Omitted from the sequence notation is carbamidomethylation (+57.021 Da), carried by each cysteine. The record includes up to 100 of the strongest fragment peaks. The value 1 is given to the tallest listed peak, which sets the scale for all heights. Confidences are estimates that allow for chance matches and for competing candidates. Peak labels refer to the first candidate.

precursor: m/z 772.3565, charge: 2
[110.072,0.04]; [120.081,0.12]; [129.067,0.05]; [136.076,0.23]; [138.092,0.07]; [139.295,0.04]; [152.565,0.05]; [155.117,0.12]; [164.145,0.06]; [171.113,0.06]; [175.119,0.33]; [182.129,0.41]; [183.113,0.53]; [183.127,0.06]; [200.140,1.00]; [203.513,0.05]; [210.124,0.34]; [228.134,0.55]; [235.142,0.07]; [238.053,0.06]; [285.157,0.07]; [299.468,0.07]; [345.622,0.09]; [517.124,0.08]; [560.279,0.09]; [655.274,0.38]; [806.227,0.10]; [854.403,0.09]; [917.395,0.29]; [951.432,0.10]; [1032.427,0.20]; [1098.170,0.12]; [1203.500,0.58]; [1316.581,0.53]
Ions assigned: 175.12: y1 +R, 655.27: y5, 917.40: y7 +YV, 1032.43: y8 +D, 1203.50: y10 +GN, 1316.58: y11 +L, 228.13: b2 +QV, 210.12: b2-H2O, 200.14: a2, 171.11: LG internal, 285.16: LGN internal, 136.08: Y immonium
Sequence: QVLGNDYVM(+31.99)STER
Confidence: fairly high
Mods: dioxidation on M9
Formula: C63H102N18O25S
Precursor mass error: +0.0 ppm
Intensity explained: 65%
Bond coverage: 6 of 12
Source protein: Phycobilisome rod linker polypeptide (Synpcc7942_1049, Q31PE0)
Species: Synechococcus elongatus
Precursor neutral mass: 1542.698 Da

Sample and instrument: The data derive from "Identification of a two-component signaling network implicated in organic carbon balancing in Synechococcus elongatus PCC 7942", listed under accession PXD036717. Source organism: Synechococcus elongatus PCC 7942 = FACHB-805. Conditions of this sample: strain: PCC 7942; material: cells; genotype: sucrose export strain (CscB-SPS); extract: streptavidin-enriched biotinylated proteins; comparison: ManS-APEX2 bait versus parent strain without fusion. Proteins were cut into peptides with trypsin. Instrument | Q Exactive. Fragment peaks have been charge-reduced to 1+ wherever their charge could be determined.